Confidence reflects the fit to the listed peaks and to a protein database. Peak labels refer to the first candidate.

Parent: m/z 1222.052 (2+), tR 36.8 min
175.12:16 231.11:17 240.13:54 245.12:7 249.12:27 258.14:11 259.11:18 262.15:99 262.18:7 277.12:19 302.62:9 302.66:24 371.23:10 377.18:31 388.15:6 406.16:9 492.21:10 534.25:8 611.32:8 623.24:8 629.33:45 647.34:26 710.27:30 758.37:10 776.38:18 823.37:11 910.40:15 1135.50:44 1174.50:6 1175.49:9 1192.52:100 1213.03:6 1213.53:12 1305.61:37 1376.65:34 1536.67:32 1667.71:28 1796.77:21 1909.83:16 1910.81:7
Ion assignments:
y1 +R 175.12
y2 +S 262.15
y3 +D 377.18
y4 +D 492.21
y5 +M 623.24
y6 +S 710.27
y7 +L 823.37
y8 +S 910.40
y10 +PQ 1135.50
y11 +G 1192.52
y12 +L 1305.61
y13 +A 1376.65
y14 +C[Carbamidomethyl] 1536.67
y15 +M 1667.71
y16 +E 1796.77
y17 +L 1909.83
b2 +EF 277.12
b3 +E 406.16
b4 +K 534.25
b5 +L 647.34
b6 +E 776.38
y2-NH3 245.12
y11-H2O 1174.50
y11-NH3 1175.49
b2-H2O 259.11
b3-H2O 388.15
b5-H2O 629.33
b6-H2O 758.37
a2 249.12
precursor-H2O++ 1213.03
precursor-NH3++ 1213.53
int. EK-H2O 240.13
int. EK 258.14
int. EKL 371.23
Peptide matches:
- EFEKLEMC[Carbamidomethyl]ALGPQSLSMDDSR, confident, 99%
Modified residues: carbamidomethylation on C8; Monoisotopic mass: 2442.0865 Da; Intensity explained: 92%; Bond coverage: 18 of 20; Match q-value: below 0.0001; Source protein: Calpain A (EmuJ_000911200, A0A068Y9K5); Measured neutral mass: 2442.089 Da; Order not fixed by the main ion series: E1-F2, P12-Q13

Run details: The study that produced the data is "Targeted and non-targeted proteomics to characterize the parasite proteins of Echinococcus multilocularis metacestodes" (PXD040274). The origin of the sample is Echinococcus multilocularis. Recorded for this sample: material: metacestode vesicle tissue; method: nanoLC C18, Q Exactive, data-dependent label-free. Digestion protease: trypsin. Ions fragmented via HCD.